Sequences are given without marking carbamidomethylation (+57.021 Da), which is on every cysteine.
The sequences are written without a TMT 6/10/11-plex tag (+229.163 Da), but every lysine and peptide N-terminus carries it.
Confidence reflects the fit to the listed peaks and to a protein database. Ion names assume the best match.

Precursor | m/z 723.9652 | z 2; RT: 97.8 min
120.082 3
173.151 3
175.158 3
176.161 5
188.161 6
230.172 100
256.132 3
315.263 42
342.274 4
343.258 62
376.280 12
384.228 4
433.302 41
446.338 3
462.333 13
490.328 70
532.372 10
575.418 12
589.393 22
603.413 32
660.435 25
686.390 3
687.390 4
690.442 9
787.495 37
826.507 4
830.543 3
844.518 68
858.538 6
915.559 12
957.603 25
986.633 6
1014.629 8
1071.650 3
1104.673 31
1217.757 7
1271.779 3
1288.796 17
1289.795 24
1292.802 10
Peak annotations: 376.280 = y1 | 433.302 = y2 | 532.372 = y3 | 589.393 = y4 | 690.442 = y5 | 787.495 = y6 | 844.518 = y7 | 957.603 = y8 | 1104.673 = y9 | 343.258 = b1 | 490.328 = b2 | 603.413 = b3 | 660.435 = b4 | 858.538 = b6 | 915.559 = b7 | 1014.629 = b8 | 1071.650 = b9 | 826.507 = y7-H2O | 315.263 = a1 | 462.333 = a2 | 575.418 = a3 | 830.543 = a6 | 986.633 = a8 | 256.132 = internal-GPT | 120.082 = immonium F | 230.172 = whole tag
Rank 1: IFLGPTGVGK
ID confidence: 80%
Next best: LFLGPTGVGK - 20%
The I/L forms fit the peaks equally well.
Observed mass: 1445.916 Da

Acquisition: The biological material was derived from Desulfitobacterium hafniense DCB-2. Protease: trypsin. Which instrument and fragmentation? Orbitrap Fusion Lumos and HCD.